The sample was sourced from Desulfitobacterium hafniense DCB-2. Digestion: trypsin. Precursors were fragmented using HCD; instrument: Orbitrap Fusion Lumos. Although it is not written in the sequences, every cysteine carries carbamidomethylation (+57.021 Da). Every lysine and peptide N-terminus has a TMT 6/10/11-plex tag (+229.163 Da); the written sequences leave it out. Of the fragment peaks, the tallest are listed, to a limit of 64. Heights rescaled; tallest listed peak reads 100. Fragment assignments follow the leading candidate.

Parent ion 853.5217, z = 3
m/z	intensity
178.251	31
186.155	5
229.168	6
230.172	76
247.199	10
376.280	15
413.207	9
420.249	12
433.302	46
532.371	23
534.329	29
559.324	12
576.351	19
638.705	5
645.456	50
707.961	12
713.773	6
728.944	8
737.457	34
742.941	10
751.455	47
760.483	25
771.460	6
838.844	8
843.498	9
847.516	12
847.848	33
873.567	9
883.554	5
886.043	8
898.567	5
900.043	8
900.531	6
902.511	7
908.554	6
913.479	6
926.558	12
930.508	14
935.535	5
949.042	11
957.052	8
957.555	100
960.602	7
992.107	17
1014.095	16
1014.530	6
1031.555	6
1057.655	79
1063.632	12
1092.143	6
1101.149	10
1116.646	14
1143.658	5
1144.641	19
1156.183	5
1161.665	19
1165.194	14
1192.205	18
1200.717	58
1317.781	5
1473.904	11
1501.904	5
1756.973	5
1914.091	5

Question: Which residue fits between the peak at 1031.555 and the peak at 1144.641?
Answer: Subtraction gives 113.086, which matches the residue mass of leucine or isoleucine (L/I) (113.084).

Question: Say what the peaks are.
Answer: [(376.280, "y1"), (433.302, "y2"), (532.371, "y3"), (645.456, "y4"), (760.483, "y5"), (873.567, "y6"), (960.602, "y7"), (1057.655, "y8"), (707.961, "y9 2+"), (992.107, "y15 2+"), (713.773, "y16 3+"), (420.249, "b1"), (576.351, "b2"), (930.508, "b6"), (1031.555, "b7"), (1144.641, "b8"), (1501.904, "b9"), (751.455, "b9 2+"), (843.498, "b11 2+"), (900.043, "b12 2+"), (1914.091, "b13"), (957.555, "b13 2+"), (1014.095, "b14 2+"), (1063.632, "b15 2+"), (1092.143, "b16 2+"), (559.324, "b2-NH3"), (913.479, "b6-NH3"), (1014.530, "b7-NH3"), (742.941, "b9-NH3 2+"), (949.042, "b13-NH3 2+"), (902.511, "a6"), (1116.646, "a8"), (1473.904, "a9"), (847.516, "prec-H2O 3+"), (847.848, "prec-NH3 3+"), (413.207, "int. PSLD"), (230.172, "intact tag")]

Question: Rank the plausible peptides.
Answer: W(kyn)RPGAETLKPSLDLVGK
Chance of being right: 0.90
Other candidates: none